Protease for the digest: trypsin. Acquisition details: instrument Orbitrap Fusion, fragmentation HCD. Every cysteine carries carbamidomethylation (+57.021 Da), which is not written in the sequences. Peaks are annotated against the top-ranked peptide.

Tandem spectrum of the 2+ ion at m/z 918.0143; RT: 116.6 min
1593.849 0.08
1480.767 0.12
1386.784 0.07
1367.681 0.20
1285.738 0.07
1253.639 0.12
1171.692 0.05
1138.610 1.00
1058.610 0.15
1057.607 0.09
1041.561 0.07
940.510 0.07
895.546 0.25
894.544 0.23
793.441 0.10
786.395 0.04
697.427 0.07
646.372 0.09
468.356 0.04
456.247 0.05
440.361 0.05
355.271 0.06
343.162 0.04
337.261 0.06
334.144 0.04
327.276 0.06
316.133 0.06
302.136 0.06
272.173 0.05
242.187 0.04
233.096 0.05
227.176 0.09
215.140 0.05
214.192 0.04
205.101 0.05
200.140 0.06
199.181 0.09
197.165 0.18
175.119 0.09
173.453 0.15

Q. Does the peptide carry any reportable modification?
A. The answer is no.

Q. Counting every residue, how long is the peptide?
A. It contains 16 residues.

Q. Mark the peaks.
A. 175.12 = y1 | 199.18 = int IL-CO | 214.19 = a2 | 227.18 = int IL | 242.19 = b2 | 327.28 = a3 | 337.26 = b3-H2O | 343.16 = int LND | 355.27 = b3 | 440.36 = a4 | 456.25 = int LLND | 468.36 = b4 | 646.37 = y6 | 697.43 = b6 | 793.44 = y7 | 940.51 = y8 | 1041.56 = y9 | 1138.61 = y10 | 1253.64 = y11 | 1367.68 = y12 | 1480.77 = y13 | 1593.85 = y14

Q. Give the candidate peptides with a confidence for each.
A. {"KILLNDPTFFGAMLVR": "confident"}

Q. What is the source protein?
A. Phosphate acetyltransferase (pta, D5RD20), residues 100 to 115.

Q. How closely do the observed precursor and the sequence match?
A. Theory gives m/z 918.0160; the error is then -1.9 ppm.